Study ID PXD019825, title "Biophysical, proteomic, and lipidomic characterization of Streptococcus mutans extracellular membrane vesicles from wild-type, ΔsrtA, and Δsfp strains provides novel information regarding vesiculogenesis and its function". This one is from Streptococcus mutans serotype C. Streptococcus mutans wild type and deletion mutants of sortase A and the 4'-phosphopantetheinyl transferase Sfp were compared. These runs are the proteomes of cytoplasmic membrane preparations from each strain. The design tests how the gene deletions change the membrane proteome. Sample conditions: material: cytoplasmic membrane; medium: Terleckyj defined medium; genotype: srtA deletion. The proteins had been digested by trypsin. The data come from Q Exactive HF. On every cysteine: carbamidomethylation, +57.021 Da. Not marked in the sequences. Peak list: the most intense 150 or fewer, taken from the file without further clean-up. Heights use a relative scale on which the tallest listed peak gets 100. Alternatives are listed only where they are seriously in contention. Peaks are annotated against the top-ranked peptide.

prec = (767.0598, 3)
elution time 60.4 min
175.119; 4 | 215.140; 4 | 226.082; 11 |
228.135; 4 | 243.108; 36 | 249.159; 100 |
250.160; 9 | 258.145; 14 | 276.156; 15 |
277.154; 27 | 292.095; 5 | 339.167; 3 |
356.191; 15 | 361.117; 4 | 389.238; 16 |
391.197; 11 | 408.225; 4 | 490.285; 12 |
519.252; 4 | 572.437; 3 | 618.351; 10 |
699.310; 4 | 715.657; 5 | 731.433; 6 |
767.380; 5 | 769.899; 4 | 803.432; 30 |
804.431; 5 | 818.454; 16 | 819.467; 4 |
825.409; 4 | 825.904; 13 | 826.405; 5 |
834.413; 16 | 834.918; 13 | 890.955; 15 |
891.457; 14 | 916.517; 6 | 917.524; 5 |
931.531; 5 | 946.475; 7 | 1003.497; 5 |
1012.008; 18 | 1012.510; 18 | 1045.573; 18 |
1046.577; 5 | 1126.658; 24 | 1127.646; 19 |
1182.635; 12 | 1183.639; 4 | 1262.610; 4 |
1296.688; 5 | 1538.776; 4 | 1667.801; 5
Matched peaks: 215.140 (int TL), 228.135 (int IN), 243.108 (int NQ), 249.159 (a2), 250.160 (a2 isotope), 258.145 (y2-H2O), 276.156 (y2), 277.154 (b2), 356.191 (int INQ), 389.238 (y3), 391.197 (b3), 490.285 (y4), 519.252 (b4), 618.351 (y5), 731.433 (y6), 769.899 (y13++), 818.454 (y7), 825.409 (y14-H2O++), 825.904 (y14-NH3++), 826.405 (y14-NH3++ isotope), 834.413 (y14++), 834.918 (y14++ isotope), 890.955 (y15++), 891.457 (y15++ isotope), 931.531 (y8), 946.475 (y16-NH3++), 1003.497 (b8), 1012.008 (y17++), 1012.510 (y17++ isotope), 1045.573 (y9), 1046.577 (y9 isotope), 1182.635 (y10), 1183.639 (y10 isotope), 1296.688 (y11), 1538.776 (y13), 1667.801 (y14)
Putative IDs: {"YINQIENQNHNLSLQTLEK": 0.99}
Modified residues: none
Formula: C99H159N29O34
Precursor error: -1.2 ppm
Cleavages seen: 15 of 18
Precursor neutral mass: 2298.158 Da